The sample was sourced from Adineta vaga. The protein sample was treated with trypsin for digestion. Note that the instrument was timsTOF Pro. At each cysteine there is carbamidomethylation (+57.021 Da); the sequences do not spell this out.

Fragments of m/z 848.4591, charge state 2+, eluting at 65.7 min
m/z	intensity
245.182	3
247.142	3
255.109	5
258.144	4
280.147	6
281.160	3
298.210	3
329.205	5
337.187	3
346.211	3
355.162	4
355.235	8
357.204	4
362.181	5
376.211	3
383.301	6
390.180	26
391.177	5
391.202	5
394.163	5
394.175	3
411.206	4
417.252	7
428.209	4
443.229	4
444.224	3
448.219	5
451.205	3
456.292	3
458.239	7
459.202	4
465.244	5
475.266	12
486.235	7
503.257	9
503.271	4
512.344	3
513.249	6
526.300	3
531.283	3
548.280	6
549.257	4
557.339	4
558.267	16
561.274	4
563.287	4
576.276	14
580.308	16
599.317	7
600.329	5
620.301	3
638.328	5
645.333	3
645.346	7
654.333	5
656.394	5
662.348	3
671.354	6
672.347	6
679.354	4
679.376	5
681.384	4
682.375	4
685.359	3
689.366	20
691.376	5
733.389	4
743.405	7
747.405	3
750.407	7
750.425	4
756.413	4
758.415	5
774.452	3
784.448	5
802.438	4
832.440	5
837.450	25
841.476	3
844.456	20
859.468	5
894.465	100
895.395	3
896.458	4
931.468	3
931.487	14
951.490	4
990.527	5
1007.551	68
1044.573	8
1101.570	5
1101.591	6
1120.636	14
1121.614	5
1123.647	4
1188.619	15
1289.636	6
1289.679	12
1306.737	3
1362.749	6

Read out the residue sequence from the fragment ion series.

For precursor m/z 848.4591 and charge 2+: neutral mass 1694.904 Da.

From the C-terminus, the y series, with water plus one proton (19.018) as its origin:
y ion 346.211: +327.193 = an unread stretch
y ion 417.252: +71.041 = A
y ion 580.308: +163.056 = Y
y ion 679.376: +99.068 = V
y ion 750.407: +71.031 = A
y ion 837.450: +87.043 = S
y ion 894.465: +57.015 = G
y ion 1007.551: +113.086 = L/I
y ion 1120.636: +113.085 = L/I
y ion 1362.749: +242.113 = possibly E + L/I, or N + Q (order not shown)
From the last y ion up to MH+: 333.16 = possibly F + W (order not shown)

The b series is read from the N-terminus and starts from a proton (1.007):
b ion 391.202: +390.195 = an unread stretch
b ion 448.219: +57.017 = G
b ion 576.276: +128.057 = Q
b ion 689.366: +113.090 = L/I
b ion 802.438: +113.072 = L/I
b ion 859.468: +57.030 = G

Given the precursor mass, the b ion at 391.202 and the y ion at 1362.749 break bonds that are 57.03 apart: G

Partial sequence: {333.16}GGQLLGSAVYA{327.193}. Any L could be I.

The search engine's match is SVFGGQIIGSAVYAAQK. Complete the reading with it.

SVF weighs 333.169, for the gap of 333.16.
AQK weighs 327.191, for the gap of 327.193.
Whole peptide: calculated 1694.899 Da, measured 1694.904.

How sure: 0.99
Ion assignments:
internal VF 247.14
y2-NH3+ 258.14
y3+ 346.21
internal QII 355.24
internal FGGQ 390.18
b4+ 391.20
y4+ 417.25
b5+ 448.22
a6+ 548.28
b6-H2O+ 558.27
y5-NH3+ 563.29
b6+ 576.28
y5+ 580.31
y6-NH3+ 662.35
b7-H2O+ 671.35
b7-NH3+ 672.35
y6+ 679.38
b7+ 689.37
y7-NH3+ 733.39
y7+ 750.41
a8+ 774.45
b8-H2O+ 784.45
b8+ 802.44
y8+ 837.45
b9+ 859.47
y9+ 894.47
y10-NH3+ 990.53
y10+ 1007.55
y11+ 1120.64
y14+ 1362.75